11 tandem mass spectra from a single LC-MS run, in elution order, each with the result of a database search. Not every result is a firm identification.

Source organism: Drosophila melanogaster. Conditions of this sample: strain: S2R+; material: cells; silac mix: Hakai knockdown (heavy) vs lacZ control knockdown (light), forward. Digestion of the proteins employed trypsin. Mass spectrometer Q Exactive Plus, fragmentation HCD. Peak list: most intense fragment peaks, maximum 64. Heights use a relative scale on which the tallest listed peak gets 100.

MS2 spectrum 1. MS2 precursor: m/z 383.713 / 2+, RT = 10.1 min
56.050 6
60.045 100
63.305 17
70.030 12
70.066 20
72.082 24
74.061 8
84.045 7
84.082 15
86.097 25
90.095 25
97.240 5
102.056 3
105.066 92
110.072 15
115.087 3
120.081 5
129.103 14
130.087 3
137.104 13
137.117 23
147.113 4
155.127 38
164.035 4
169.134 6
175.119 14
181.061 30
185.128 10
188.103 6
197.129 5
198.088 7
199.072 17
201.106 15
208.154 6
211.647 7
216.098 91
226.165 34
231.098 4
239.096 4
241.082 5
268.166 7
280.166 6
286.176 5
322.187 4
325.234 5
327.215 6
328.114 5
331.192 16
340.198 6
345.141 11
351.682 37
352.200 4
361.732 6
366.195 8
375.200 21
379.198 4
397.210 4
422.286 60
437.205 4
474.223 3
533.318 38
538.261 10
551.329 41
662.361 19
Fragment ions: 155.127 -> y1+ +K(+8), 226.165 -> y2+ +A, 325.234 -> y3+ +V, 422.286 -> y4+ +P, 211.647 -> y4++, 551.329 -> y5+ +E, 340.198 -> y6++ +Q, 216.098 -> b2+ +SQ, 345.141 -> b3+ +E, 137.117 -> y1-H2O+, 208.154 -> y2-H2O+, 533.318 -> y5-H2O+, 662.361 -> y6-NH3+, 331.192 -> y6-H2O++, 198.088 -> b2-H2O+, 199.072 -> b2-NH3+, 328.114 -> b3-NH3+, 60.045 -> a1+, 188.103 -> a2+, 375.200 -> precursor-NH3++, 169.134 -> internal PV-CO, 197.129 -> internal PV, 268.166 -> internal PVA, 397.210 -> internal EPVA, 70.066 -> immonium P, 72.082 -> immonium V, 84.045 -> immonium E-H2O, 102.056 -> immonium E
Call: SQEPVAK(+8) (prob. 0.99)
Species: Drosophila melanogaster | Residues the ladder does not order: none

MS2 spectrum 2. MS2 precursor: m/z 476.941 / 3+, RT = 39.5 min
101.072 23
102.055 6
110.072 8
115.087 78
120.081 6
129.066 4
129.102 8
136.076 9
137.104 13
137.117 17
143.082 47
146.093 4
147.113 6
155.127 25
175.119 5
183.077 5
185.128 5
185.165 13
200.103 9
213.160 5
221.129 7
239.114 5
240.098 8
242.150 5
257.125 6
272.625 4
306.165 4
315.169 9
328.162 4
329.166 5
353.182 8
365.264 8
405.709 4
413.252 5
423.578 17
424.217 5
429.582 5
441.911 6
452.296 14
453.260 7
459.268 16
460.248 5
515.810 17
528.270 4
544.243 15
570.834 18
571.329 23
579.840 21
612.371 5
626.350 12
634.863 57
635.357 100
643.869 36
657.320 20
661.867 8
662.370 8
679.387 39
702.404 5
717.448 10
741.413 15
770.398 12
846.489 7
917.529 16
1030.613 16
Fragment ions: 155.127 -> y1+ +K(+8), 365.264 -> y3+ +PI, 452.296 -> y4+ +S, 717.448 -> y6+ +K(+8)E, 846.489 -> y7+ +E, 917.529 -> y8+ +A, 459.268 -> y8++, 1030.613 -> y9+ +L, 515.810 -> y9++, 579.840 -> y10++ +Q, 643.869 -> y11++ +Q, 429.582 -> y11+++, 679.387 -> y12++ +A, 453.260 -> y12+++, 143.082 -> b2+ +AA, 137.117 -> y1-H2O+, 570.834 -> y10-H2O++, 571.329 -> y10-NH3++, 634.863 -> y11-H2O++, 635.357 -> y11-NH3++, 115.087 -> a2+, 185.128 -> internal LA, 200.103 -> internal AQ, 242.150 -> internal QL, 257.125 -> internal QQ, 328.162 -> internal AQQ, 101.072 -> immonium Q, 102.055 -> immonium E
Call: AAQQLAEK(+8)ESPIK(+8) (prob. 0.99)
Species: Drosophila melanogaster | Residues the ladder does not order: K8-E9, P11-I12

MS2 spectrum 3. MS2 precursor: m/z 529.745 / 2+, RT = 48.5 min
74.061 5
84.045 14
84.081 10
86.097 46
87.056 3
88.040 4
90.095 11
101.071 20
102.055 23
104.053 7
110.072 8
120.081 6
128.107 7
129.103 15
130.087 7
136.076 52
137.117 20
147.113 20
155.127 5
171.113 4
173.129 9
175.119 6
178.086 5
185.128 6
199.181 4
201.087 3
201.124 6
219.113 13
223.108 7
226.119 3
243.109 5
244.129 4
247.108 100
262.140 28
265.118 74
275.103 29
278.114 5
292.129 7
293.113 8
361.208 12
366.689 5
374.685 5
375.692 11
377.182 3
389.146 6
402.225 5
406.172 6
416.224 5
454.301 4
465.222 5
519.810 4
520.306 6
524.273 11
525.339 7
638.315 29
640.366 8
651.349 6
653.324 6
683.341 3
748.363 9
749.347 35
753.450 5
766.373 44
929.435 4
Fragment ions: 147.113 -> y1+ +K, 262.140 -> y2+ +D, 361.208 -> y3+ +V, 524.273 -> y4+ +Y, 638.315 -> y5+ +N, 766.373 -> y6+ +Q, 929.435 -> y7+ +Y, 465.222 -> y7++, 293.113 -> b2+ +(ac)-SY, 129.103 -> y1-H2O+, 130.087 -> y1-NH3+, 244.129 -> y2-H2O+, 748.363 -> y6-H2O+, 749.347 -> y6-NH3+, 374.685 -> y6-H2O++, 275.103 -> b2-H2O+, 102.055 -> a1+, 265.118 -> a2+, 243.109 -> internal QN, 278.114 -> internal NY, 292.129 -> internal YQ, 377.182 -> internal NYV, 406.172 -> internal YQN, 84.045 -> immonium Q-NH3, 84.081 -> immonium K-NH3, 87.056 -> immonium N, 88.040 -> immonium D, 101.071 -> immonium Q, 136.076 -> immonium Y
Call: (ac)-SYQNYVDK (prob. 0.85)
Species: Drosophila melanogaster | Residues the ladder does not order: none

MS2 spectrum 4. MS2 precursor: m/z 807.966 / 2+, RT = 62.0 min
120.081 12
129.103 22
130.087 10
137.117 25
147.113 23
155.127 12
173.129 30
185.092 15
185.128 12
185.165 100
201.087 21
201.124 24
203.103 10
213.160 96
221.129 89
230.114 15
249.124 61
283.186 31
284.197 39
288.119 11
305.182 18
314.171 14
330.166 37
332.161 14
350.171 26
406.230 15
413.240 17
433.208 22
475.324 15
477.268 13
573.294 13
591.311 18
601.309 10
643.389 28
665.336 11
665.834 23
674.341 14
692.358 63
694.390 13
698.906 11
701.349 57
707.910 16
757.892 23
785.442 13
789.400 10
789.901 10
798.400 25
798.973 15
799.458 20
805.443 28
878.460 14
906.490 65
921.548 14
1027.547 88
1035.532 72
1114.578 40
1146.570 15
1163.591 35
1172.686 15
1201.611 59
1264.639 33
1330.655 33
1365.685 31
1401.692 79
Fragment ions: 155.127 -> y1+ +K(+8), 283.186 -> y3+ +GA, 785.442 -> y7+, 921.548 -> y8+ +K(+8), 1172.686 -> y10+ +K(+8)D, 643.389 -> y11++ +L, 707.910 -> y12++ +E, 201.124 -> b2+ +SI, 330.166 -> b3+ +E, 694.390 -> b6+ +LK(+8)D, 137.117 -> y1-H2O+, 698.906 -> y12-H2O++, 173.129 -> a2+, 799.458 -> precursor-NH3++, 120.081 -> immonium F
Call: SIELK(+8)DK(+8)FQNIGAK(+8) (prob. 0.75)

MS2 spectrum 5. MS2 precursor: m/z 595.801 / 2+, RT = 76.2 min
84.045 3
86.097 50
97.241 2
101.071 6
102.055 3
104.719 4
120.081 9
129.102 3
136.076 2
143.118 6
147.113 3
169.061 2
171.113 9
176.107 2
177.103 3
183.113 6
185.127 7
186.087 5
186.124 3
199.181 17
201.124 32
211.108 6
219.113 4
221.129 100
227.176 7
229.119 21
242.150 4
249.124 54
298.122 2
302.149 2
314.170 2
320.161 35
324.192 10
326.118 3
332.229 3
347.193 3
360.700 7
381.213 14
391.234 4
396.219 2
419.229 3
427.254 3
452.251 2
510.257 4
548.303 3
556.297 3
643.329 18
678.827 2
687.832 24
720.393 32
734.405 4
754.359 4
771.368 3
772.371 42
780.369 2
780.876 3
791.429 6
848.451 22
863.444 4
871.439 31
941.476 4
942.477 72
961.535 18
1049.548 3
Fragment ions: 185.127 -> y1+ +R(+10), 314.170 -> y2+ +E, 427.254 -> y3+ +L, 556.297 -> y4+ +E, 643.329 -> y5+ +S, 772.371 -> y6+ +E, 871.439 -> y7+ +V, 942.477 -> y8+ +A, 249.124 -> b2+ +TF, 320.161 -> b3+ +A, 419.229 -> b4+ +V, 754.359 -> y6-H2O+, 302.149 -> b3-H2O+, 221.129 -> a2+, 391.234 -> a4+, 143.118 -> internal AV-CO, 171.113 -> internal AV, 201.124 -> internal VE-CO, 211.108 -> internal VE-H2O, 219.113 -> internal FA, 229.119 -> internal VE, 84.045 -> immonium E-H2O, 86.097 -> immonium L/I, 102.055 -> immonium E, 120.081 -> immonium F
Call: TFAVESELER(+10) (prob. 0.99)
Residues the ladder does not order: T1-F2

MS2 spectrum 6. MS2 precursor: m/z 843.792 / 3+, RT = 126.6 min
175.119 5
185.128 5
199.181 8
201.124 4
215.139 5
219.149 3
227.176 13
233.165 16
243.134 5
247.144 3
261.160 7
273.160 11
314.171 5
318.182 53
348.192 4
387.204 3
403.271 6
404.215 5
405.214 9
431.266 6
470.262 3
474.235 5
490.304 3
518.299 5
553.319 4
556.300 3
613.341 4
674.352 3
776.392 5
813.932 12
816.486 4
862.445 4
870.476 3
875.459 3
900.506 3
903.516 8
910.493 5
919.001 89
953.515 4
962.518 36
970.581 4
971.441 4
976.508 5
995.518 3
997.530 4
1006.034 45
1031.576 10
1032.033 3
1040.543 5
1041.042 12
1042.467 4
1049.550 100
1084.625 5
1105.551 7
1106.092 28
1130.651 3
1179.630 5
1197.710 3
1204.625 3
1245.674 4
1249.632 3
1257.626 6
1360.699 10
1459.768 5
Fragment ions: 175.119 -> y1+ +R, 970.581 -> y10+, 1084.625 -> y11+ +N, 1197.710 -> y12+ +L, 813.932 -> y16++, 870.476 -> y17++ +L, 919.001 -> y18++ +P, 962.518 -> y19++ +S, 1006.034 -> y20++ +S, 1049.550 -> y21++ +S, 1106.092 -> y22++ +I, 1179.630 -> y23++ +F, 318.182 -> b3+ +GLF, 431.266 -> b4+ +I, 518.299 -> b5+ +S, 910.493 -> y18-NH3++, 953.515 -> y19-H2O++, 1040.543 -> y21-H2O++, 1041.042 -> y21-NH3++, 674.352 -> b7-H2O+, 403.271 -> a4+, 490.304 -> a5+, 199.181 -> internal LL-CO, 201.124 -> internal IS, 215.139 -> internal EL-CO, 227.176 -> internal LL, 233.165 -> internal LF-CO, 243.134 -> internal EL, 261.160 -> internal LF, 348.192 -> internal FIS
Call: GLFISSSPLGNEELNKGGGGVNLLR picked at isotope +1 (prob. 0.99)
Species: Drosophila melanogaster | Residues the ladder does not order: G1-L2, G10-E13, K16-L24

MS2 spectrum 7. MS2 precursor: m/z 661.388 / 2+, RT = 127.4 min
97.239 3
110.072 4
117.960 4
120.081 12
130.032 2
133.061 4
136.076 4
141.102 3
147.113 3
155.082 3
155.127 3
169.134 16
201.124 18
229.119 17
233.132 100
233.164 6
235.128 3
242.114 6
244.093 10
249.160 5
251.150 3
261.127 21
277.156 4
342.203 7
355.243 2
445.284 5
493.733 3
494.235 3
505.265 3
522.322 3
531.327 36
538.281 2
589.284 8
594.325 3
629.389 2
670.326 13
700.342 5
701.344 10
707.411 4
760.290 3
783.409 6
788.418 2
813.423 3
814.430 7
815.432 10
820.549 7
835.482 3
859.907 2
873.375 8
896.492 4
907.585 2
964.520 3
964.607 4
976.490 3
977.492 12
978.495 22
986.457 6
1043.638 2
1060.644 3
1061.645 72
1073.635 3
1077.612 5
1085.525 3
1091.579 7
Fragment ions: 155.127 -> y1+ +K(+8), 355.243 -> y3+ +LS, 1061.645 -> y11+, 531.327 -> y11++, 261.127 -> b2+ +M(ox)I, 783.409 -> b8+, 445.284 -> y9-H2O++, 1043.638 -> y11-H2O+, 522.322 -> y11-H2O++, 233.132 -> a2+, 629.389 -> precursor-CH4SO++, 155.082 -> internal PG, 201.124 -> internal LS, 242.114 -> internal PGS
Call: M(ox)IPGSPLAAILSK(+8) (prob. 0.99)
Species: Drosophila melanogaster | Residues the ladder does not order: M1-I2, P3-A8, A9-I10, L11-S12

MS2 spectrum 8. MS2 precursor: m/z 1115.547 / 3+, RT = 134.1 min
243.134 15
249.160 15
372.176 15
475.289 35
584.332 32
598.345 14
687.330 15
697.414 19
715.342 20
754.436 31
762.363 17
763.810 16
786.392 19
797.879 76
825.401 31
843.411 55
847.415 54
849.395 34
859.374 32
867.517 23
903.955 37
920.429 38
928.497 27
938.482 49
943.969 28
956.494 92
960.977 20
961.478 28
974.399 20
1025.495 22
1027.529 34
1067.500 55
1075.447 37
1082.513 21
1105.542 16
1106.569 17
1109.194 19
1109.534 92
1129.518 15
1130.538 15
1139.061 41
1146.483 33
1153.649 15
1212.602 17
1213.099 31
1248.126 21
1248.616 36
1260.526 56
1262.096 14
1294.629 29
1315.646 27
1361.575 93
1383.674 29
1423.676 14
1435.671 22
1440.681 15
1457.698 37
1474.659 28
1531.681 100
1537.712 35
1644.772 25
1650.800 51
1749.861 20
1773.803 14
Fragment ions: 475.289 -> y5+, 762.363 -> y8+ +GDD, 849.395 -> y9+ +S, 920.429 -> y10+ +A, 1067.500 -> y11+ +F, 1294.629 -> y13+ +NL, 1423.676 -> y14+ +E, 1537.712 -> y15+ +N, 1650.800 -> y16+ +L, 1749.861 -> y17+ +V, 943.969 -> y18++ +H, 1383.674 -> y26++, 715.342 -> b6+, 1129.518 -> b10+, 1457.698 -> b13+ +NTL, 797.879 -> b14++ +H, 847.415 -> b15++ +V, 903.955 -> b16++ +L, 960.977 -> b17++ +N, 1025.495 -> b18++ +E, 1082.513 -> b19++ +N, 1139.061 -> b20++ +L, 1212.602 -> b21++ +F, 1248.126 -> b22++ +A, 687.330 -> y7-H2O+, 1248.616 -> y24-H2O++, 1440.681 -> b13-NH3+, 1130.538 -> b20-NH3++, 249.160 -> a2+, 1109.194 -> precursor-H2O+++, 1109.534 -> precursor-NH3+++, 961.478 -> b17++ isotope, 1213.099 -> b21++ isotope
Call: LYETAHDDAINTLHVLNENLFASGDDAGTVK picked at isotope +1 (prob. 0.98)
Species: Drosophila melanogaster | Residues the ladder does not order: L1-A5, D7-I10, N11-L13, G24-D26, A27-K31

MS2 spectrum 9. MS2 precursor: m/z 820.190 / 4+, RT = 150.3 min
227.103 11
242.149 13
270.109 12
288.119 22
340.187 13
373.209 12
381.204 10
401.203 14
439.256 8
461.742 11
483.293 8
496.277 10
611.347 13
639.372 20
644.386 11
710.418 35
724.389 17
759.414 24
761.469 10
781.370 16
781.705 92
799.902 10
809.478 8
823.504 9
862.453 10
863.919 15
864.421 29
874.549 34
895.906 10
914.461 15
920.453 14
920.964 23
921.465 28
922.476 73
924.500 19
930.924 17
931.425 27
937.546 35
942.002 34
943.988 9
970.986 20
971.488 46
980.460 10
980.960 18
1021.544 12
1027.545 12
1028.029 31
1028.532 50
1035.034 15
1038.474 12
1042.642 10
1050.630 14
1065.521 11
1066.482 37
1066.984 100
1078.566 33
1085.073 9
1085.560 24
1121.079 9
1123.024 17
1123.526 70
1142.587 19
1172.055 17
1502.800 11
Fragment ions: 644.386 -> y5+, 759.414 -> y6+ +D, 922.476 -> y7+ +Y, 461.742 -> y7++, 1021.544 -> y8+ +V, 1078.566 -> y9+ +G, 1502.800 -> y13+, 942.002 -> y16++ +PM(ox)K(+8), 1035.034 -> y18++ +GE, 1085.560 -> y19++ +T, 1121.079 -> y20++ +A, 639.372 -> b6+, 809.478 -> b8+ +GL, 924.500 -> b9+ +D, 270.109 -> internal TGE-H2O, 288.119 -> internal TGE, 340.187 -> internal PEL, 381.204 -> internal PM(ox)K(+8), 401.203 -> internal DLAT, 439.256 -> internal PELV, 496.277 -> internal PELVG
Call: LSPELVGLDLATGEPM(ox)K(+8)PVDLGVYDNYIVK(+8) (prob. 0.90)
Species: Drosophila melanogaster | Residues the ladder does not order: L1-V6, G7-L8, G13-E14, P15-K17, P18-L21, N26-K30

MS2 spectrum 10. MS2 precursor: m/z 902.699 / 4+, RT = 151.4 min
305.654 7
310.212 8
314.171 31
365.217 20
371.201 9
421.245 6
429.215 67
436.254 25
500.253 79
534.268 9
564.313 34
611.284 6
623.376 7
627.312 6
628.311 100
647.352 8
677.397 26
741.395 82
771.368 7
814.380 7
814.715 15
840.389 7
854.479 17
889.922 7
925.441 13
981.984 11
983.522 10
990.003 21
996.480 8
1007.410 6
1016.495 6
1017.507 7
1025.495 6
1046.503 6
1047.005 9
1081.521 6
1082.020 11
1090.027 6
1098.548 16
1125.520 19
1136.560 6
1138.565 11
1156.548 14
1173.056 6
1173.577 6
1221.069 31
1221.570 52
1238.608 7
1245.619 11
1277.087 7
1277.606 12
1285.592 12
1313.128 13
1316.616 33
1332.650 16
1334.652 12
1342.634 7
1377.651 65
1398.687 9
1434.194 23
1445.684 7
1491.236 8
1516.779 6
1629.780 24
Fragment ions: 429.215 -> y3+ +PM(ox)R(+10), 500.253 -> y4+ +A, 628.311 -> y5+ +Q, 741.395 -> y6+ +L, 371.201 -> y6++, 854.479 -> y7+ +I, 983.522 -> y8+ +E, 1098.548 -> y9+ +D, 1245.619 -> y10+ +F, 1332.650 -> y11+ +S, 1516.779 -> y13+ +AL, 990.003 -> y17++, 314.171 -> b3+ +LAE, 623.376 -> b6+ +PIV, 1629.780 -> b14+, 1046.503 -> b18++, 1082.020 -> b19++ +A, 1138.565 -> b20++ +L, 1313.128 -> b23++ +SFD, 1377.651 -> b24++ +E, 1434.194 -> b25++ +I, 365.217 -> y3-CH4SO+, 436.254 -> y4-CH4SO+, 564.313 -> y5-CH4SO+, 611.284 -> y5-NH3+, 677.397 -> y6-CH4SO+, 1081.521 -> y9-NH3+, 310.212 -> internal PIV, 534.268 -> internal PHEVA, 647.352 -> internal PHEVAL, 1047.005 -> b18++ isotope
Call: LAEPIVLEYYEHGDPHEVALSFDEILQAPM(ox)R(+10) (prob. 0.90)
Residues the ladder does not order: L1-E3, P4-V6, L7-D14, P15-V18, P29-R31

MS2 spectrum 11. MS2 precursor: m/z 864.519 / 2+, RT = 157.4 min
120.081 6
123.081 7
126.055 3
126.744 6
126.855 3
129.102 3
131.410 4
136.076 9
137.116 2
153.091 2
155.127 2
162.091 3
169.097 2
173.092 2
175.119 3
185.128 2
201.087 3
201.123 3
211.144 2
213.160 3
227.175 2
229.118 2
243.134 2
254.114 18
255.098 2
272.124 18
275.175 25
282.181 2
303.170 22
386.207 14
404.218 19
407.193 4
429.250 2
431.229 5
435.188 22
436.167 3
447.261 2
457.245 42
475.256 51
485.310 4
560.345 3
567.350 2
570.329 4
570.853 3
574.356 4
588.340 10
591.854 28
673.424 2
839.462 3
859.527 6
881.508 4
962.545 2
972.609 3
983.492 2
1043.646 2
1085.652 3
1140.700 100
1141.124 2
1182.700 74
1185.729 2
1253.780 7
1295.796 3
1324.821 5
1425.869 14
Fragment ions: 574.356 -> y5+, 673.424 -> y6+ +V, 859.527 -> y8+ +SV, 972.609 -> y9+ +I, 1043.646 -> y10+ +A, 1140.700 -> y11+ +P, 570.853 -> y11++, 1253.780 -> y12+ +L, 1324.821 -> y13+ +A, 1425.869 -> y14+ +T, 303.170 -> b2+ +(+26)-YL, 404.218 -> b3+ +T, 475.256 -> b4+ +A, 588.340 -> b5+ +L, 129.102 -> y1-H2O+, 386.207 -> b3-H2O+, 457.245 -> b4-H2O+, 570.329 -> b5-H2O+, 162.091 -> a1+, 275.175 -> a2+, 447.261 -> a4+, 560.345 -> a5+, 169.097 -> internal PA, 173.092 -> internal TA, 185.128 -> internal AL, 201.123 -> internal IS, 211.144 -> internal LP, 213.160 -> internal VL, 282.181 -> internal ALP, 567.350 -> internal PAISVV, 136.076 -> immonium Y
Call: (+26)-YLTALPAISVVTNVLK (prob. 0.85)
Species: Drosophila melanogaster | Residues the ladder does not order: Y1-L2, S9-V10, T12-K16